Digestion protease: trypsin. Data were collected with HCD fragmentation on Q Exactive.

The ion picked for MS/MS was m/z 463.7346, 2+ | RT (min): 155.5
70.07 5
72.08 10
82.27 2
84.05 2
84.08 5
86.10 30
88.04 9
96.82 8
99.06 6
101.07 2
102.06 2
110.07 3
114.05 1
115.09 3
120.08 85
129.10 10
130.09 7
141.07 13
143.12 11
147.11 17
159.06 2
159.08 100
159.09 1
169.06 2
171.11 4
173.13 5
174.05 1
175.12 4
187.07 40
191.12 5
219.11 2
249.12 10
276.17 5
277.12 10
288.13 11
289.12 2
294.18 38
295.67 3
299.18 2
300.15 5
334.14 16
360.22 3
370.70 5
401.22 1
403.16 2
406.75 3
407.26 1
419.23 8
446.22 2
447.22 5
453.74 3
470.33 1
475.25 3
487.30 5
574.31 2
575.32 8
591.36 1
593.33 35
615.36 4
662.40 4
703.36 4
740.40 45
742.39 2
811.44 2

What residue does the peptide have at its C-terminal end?
Residue: lysine (K).

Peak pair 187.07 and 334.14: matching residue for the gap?
The residue mass of phenylalanine (F) is 147.07, which matches the gap of 147.07.

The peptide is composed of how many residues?
Length: 8 residues.

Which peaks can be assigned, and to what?
* 147.11 = y_1 +K
* 294.18 = y_2 +F
* 407.26 = y_3 +I
* 593.33 = y_5 +EG
* 740.40 = y_6 +F
* 370.70 = y_6 2+
* 811.44 = y_7 +A
* 187.07 = b_2 +DA
* 334.14 = b_3 +F
* 129.10 = y_1-H2O
* 130.09 = y_1-NH3
* 276.17 = y_2-H2O
* 575.32 = y_5-H2O
* 169.06 = b_2-H2O
* 88.04 = a_1
* 159.08 = a_2
* 143.12 = internal-GI-CO
* 171.11 = internal-GI
* 191.12 = internal-AF-CO
* 219.11 = internal-AF
* 249.12 = internal-FE-CO
* 277.12 = internal-FE
* 300.15 = internal-EGI
* 447.22 = internal-FEGI
* 84.05 = Imm-E-H2O
* 84.08 = Imm-K-NH3
* 86.10 = Imm-L/I
* 102.06 = Imm-E
* 120.08 = Imm-F

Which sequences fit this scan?
DAFEGIFK, 99%

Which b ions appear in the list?
b2 and b3.

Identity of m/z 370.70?
Peak at m/z 370.70, assigned y_6 2+: the last 6 residues (FEGIFK), charge 2+.

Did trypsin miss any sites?
No missed cleavages.

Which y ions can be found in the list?
y1, y2, y3, y5, y6 and y7.